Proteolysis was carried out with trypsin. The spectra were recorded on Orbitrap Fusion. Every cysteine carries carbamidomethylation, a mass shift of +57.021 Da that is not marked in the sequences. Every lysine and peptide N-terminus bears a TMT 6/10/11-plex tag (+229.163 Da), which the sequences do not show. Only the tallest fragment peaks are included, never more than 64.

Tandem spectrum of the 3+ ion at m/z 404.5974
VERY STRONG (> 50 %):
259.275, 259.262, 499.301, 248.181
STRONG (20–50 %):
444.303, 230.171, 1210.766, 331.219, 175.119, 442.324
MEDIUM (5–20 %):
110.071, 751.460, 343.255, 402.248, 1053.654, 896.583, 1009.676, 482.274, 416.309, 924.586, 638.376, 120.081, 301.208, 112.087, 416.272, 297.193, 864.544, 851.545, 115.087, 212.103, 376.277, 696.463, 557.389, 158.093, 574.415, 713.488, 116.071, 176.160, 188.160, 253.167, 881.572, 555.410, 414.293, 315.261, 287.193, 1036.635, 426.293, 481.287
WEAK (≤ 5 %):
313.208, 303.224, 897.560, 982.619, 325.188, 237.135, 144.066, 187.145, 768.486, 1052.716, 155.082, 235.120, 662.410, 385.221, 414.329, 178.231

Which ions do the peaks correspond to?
{"175.12": "y1", "402.25": "y4", "499.30": "y5", "768.49": "y7", "881.57": "y8", "331.22": "b1", "444.30": "b2", "557.39": "b3", "713.49": "b4", "924.59": "b7", "158.09": "y1-NH3", "385.22": "y4-NH3", "482.27": "y5-NH3", "638.38": "y6-NH3", "751.46": "y7-NH3", "864.54": "y8-NH3", "426.29": "b2-H2O", "696.46": "b4-NH3", "303.22": "a1", "416.31": "a2", "212.10": "internal PGG", "325.19": "internal PGGL", "112.09": "R-NH3 immonium", "230.17": "intact tag"}

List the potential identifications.
1) TIIRPGGLR [confident, 99%]